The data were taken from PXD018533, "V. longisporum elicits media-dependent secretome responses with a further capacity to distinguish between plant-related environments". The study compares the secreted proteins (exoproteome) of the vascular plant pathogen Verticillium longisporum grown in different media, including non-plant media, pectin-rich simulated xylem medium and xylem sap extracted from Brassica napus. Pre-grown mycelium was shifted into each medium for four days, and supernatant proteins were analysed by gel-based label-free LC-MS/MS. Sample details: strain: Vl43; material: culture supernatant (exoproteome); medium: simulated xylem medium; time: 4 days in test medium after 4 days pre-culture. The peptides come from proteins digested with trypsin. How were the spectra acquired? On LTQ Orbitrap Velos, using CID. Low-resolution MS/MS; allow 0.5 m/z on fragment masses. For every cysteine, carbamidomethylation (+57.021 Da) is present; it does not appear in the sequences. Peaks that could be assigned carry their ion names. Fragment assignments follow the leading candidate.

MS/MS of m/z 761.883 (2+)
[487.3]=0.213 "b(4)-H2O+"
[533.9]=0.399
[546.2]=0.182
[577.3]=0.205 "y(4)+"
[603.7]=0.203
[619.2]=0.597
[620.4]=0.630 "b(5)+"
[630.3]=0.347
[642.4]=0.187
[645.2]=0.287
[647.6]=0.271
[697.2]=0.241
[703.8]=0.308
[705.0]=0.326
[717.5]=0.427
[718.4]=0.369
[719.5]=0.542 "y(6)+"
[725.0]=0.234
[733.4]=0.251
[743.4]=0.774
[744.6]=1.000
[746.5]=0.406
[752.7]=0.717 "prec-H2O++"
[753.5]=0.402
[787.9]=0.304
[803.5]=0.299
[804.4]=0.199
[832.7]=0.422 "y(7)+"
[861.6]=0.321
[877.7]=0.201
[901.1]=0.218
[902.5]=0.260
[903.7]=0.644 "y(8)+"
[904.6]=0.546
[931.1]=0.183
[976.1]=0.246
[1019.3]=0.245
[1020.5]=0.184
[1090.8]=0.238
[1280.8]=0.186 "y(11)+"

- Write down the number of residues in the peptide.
  13 residues.

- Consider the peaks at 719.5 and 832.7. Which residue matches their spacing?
  They sit 113.2 apart, and that matches leucine or isoleucine (L/I) (residue mass 113.1).

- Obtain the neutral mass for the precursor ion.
  Neutral mass: 1521.751 Da; formula: (m/z − 1.00728) × 2.

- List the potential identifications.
  LEVYDAIAAECLR, near certain